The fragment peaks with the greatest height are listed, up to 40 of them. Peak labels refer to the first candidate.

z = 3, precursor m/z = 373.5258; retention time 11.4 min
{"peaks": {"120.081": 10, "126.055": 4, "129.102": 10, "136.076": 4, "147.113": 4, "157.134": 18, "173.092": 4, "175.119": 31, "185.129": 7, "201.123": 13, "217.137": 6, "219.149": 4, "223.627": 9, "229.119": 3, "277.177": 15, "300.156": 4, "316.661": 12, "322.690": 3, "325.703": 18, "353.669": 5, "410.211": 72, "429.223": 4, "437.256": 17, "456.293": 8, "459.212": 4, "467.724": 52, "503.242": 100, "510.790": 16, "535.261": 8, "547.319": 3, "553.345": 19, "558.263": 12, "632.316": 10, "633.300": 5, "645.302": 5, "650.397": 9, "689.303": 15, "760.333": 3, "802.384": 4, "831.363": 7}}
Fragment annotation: 175.119 y1 +R | 223.627 y3++ +RD | 353.669 y5++ +ME | 410.211 y6++ +L | 467.724 y7++ +D | 503.242 y8++ +A | 185.129 b2 +LA | 300.156 b3 +D | 429.223 y3-NH3 | 558.263 y4-NH3 | 689.303 y5-NH3 | 802.384 y6-NH3 | 459.212 y7-NH3++ | 157.134 a2 | 201.123 internal-DL-CO | 229.119 internal-DL
Plausible peptides:
1) LADLMERDR: 0.99
Calculated monoisotopic mass: 1117.5550 Da
Precursor mass error: +0.5 ppm
Matched intensity: 63%
Backbone bonds with an ion: 6 of 8
Neutral mass: 1117.556 Da

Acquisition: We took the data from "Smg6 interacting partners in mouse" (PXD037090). Material from Mus musculus was analysed. Sample conditions: material: chromatoid body from testis; genotype: control (Smg6 floxed, Ngn3-Cre negative); extract: DDX4 immunoprecipitation (chromatoid body isolation). Digestion enzyme: trypsin. Fragmentation by HCD; spectra measured on LTQ Orbitrap Elite.